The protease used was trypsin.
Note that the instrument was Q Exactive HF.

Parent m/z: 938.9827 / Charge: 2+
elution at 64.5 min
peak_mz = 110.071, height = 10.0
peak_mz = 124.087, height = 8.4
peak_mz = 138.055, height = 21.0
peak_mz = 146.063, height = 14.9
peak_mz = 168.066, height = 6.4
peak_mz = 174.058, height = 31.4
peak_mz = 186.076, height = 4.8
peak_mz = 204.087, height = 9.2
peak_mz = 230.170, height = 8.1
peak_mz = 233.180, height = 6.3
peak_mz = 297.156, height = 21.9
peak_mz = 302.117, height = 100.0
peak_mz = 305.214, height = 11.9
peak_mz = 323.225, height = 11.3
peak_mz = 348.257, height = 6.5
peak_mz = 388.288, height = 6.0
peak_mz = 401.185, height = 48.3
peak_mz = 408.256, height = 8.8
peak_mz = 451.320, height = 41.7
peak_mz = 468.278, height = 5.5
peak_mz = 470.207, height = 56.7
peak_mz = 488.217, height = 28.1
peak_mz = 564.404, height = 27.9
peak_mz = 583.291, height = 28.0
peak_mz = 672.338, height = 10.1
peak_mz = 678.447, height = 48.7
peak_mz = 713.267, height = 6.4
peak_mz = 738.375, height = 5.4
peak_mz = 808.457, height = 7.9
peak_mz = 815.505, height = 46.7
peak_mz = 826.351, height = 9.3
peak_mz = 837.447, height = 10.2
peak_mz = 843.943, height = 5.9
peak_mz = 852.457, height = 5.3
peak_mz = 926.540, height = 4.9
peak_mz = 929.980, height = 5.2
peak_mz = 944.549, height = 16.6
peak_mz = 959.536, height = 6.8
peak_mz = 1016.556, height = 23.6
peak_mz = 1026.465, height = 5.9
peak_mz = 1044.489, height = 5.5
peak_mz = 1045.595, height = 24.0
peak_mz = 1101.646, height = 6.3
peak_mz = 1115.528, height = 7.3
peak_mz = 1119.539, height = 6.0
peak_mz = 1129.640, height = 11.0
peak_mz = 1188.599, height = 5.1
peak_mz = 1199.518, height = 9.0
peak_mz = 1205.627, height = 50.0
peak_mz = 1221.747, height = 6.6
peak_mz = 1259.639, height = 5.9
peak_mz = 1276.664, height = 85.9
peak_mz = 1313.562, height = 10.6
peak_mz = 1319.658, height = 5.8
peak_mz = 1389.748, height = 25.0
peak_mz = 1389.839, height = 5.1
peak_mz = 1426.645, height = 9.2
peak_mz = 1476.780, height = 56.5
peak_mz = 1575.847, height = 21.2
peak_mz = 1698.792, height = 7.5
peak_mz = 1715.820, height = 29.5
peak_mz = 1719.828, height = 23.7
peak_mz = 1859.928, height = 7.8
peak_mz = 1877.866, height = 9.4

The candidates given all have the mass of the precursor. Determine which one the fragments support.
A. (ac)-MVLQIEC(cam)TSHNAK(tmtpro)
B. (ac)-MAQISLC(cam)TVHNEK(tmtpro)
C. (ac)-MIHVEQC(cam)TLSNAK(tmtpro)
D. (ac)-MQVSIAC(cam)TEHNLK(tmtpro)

D. b and y ions matched to peaks: 4 for A, 4 for B, 4 for C and 20 for D.

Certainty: confident, 99%
Peaks accounted for: 451.320 -> y1 +K(tmtpro) | 564.404 -> y2 +L | 678.447 -> y3 +N | 815.505 -> y4 +H | 944.549 -> y5 +E | 1045.595 -> y6 +T | 1205.627 -> y7 +C(cam) | 1276.664 -> y8 +A | 1389.748 -> y9 +I | 1476.780 -> y10 +S | 1575.847 -> y11 +V | 852.457 -> y12++ +Q | 174.058 -> b1 +(ac)-M | 302.117 -> b2 +Q | 401.185 -> b3 +V | 488.217 -> b4 +S | 672.338 -> b6 +IA | 1199.518 -> b10 | 1313.562 -> b11 +N | 1426.645 -> b12 +L | 926.540 -> y5-H2O | 1188.599 -> y7-NH3 | 1259.639 -> y8-NH3 | 843.943 -> y12-NH3++ | 470.207 -> b4-H2O | 583.291 -> b5-H2O | 146.063 -> a1 | 929.980 -> precursor-H2O++ | 110.071 -> immonium H | 305.214 -> whole tag